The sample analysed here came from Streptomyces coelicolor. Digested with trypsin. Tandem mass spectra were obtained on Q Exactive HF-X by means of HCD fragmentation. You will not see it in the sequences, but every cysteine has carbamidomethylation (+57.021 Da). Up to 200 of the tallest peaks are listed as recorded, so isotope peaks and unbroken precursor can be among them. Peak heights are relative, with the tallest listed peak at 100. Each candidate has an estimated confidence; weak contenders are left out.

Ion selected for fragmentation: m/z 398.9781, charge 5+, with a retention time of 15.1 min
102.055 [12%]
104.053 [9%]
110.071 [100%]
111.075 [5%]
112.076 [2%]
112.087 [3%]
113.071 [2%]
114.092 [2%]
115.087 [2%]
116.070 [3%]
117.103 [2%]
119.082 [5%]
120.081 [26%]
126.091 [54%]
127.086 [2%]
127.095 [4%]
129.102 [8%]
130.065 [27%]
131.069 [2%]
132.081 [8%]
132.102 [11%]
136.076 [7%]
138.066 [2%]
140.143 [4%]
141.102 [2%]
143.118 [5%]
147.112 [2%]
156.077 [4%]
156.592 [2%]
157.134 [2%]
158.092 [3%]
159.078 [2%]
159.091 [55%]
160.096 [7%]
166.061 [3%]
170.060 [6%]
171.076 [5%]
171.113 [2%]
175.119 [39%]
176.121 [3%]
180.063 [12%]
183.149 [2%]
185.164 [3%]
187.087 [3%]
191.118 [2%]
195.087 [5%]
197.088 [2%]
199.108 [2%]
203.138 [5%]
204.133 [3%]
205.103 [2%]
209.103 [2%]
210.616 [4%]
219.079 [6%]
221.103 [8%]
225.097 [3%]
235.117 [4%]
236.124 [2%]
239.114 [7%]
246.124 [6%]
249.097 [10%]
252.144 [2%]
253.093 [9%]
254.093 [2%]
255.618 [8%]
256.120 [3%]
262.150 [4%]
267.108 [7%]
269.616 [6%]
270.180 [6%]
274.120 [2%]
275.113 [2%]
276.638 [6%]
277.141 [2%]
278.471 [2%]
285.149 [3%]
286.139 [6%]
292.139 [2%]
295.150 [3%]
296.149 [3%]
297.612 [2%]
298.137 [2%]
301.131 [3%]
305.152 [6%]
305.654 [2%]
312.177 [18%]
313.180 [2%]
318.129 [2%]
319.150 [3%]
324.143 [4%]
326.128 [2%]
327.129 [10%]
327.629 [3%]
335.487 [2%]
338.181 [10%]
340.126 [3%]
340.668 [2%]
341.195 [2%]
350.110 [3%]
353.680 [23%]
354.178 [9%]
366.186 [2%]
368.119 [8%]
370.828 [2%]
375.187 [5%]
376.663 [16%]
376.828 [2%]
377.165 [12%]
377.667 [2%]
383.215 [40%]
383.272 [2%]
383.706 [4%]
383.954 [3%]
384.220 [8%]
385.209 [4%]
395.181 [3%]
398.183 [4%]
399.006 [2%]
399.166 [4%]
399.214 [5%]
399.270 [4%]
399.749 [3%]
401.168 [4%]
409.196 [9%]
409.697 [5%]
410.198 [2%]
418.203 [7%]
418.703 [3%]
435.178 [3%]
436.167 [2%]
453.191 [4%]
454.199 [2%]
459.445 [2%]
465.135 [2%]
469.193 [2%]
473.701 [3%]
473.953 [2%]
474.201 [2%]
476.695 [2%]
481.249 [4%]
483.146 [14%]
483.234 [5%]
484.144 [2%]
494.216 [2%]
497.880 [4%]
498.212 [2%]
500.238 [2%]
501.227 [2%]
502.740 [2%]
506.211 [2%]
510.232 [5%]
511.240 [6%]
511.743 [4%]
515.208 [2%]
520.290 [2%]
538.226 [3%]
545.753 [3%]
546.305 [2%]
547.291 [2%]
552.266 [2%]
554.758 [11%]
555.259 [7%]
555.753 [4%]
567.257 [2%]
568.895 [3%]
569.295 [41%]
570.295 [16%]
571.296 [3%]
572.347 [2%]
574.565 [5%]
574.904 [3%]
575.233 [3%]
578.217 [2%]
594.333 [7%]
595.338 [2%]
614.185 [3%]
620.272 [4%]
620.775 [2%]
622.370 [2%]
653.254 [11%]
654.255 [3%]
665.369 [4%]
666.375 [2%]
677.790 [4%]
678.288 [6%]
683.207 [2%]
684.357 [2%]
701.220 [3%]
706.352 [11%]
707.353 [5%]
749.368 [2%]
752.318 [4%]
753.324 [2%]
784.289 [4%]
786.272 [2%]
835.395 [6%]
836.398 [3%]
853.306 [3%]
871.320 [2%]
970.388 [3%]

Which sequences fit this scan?
  VK(+42.01)DDHDMSWEHWAHR - 0.95

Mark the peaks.
- 175.119: y1
- 312.177: y2
- 156.592: y2(2+)
- 383.215: y3
- 569.295: y4
- 285.149: y4(2+)
- 706.352: y5
- 353.680: y5(2+)
- 236.124: y5(3+)
- 835.395: y6
- 418.203: y6(2+)
- 511.240: y7(2+)
- 554.758: y8(2+)
- 620.272: y9(2+)
- 677.790: y10(2+)
- 497.880: y11(3+)
- 574.565: y13(3+)
- 270.180: b2
- 385.209: b3
- 500.238: b4
- 319.150: b5(2+)
- 752.318: b6
- 376.663: b6(2+)
- 970.388: b8
- 158.092: y1-NH3
- 295.150: y2-NH3
- 366.186: y3-NH3
- 552.266: y4-NH3
- 276.638: y4-NH3(2+)
- 409.196: y6-H2O(2+)
- 545.753: y8-H2O(2+)
- 476.695: b8-H2O(2+)
- 209.103: int(AH)
- 219.079: int(MS)
- 225.097: int(DH-CO)
- 239.114: int(EH-CO)
- 246.124: int(SW-CO)
- 249.097: int(EH-H2O)
- 253.093: int(DH)
- 267.108: int(EH)
- 274.120: int(SW)
- 286.139: int(K(+42.01)D)
- 296.149: int(HW-CO)
- 324.143: int(HW)
- 368.119: int(DDH)
- 395.181: int(HWA)
- 401.168: int(K(+42.01)DD)
- 483.146: int(DDHD)
- 538.226: int(K(+42.01)DDH)
- 102.055: imm(E)
- 104.053: imm(M)
- 110.071: imm(H)
- 112.087: imm(R-NH3)
- 126.091: imm(K(ac)-NH3)
- 143.118: imm(K(ac))
- 159.091: imm(W)
- 111.075: imm(H) isotope
- 127.095: imm(K(ac)-NH3) isotope
- 160.096: imm(W) isotope
- 176.121: y1 isotope
- 277.141: y4-NH3(2+) isotope
- 313.180: y2 isotope
- 354.178: y5(2+) isotope
- 377.165: b6(2+) isotope
- 377.667: b6(2+) 2nd isotope
- 409.697: y6-H2O(2+) isotope
- 410.198: y6-H2O(2+) 2nd isotope
- 418.703: y6(2+) isotope
- 484.144: int(DDHD) isotope
- 498.212: y11(3+) isotope
- 511.743: y7(2+) isotope
- 555.259: y8(2+) isotope
- 570.295: y4 isotope
- 571.296: y4 2nd isotope
- 574.904: y13(3+) isotope
- 620.775: y9(2+) isotope
- 678.288: y10(2+) isotope
- 707.353: y5 isotope
- 753.324: b6 isotope
- 836.398: y6 isotope

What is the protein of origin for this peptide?
Polyphosphate glucokinase (ppgK, Q9ADE8), residues 171 to 185.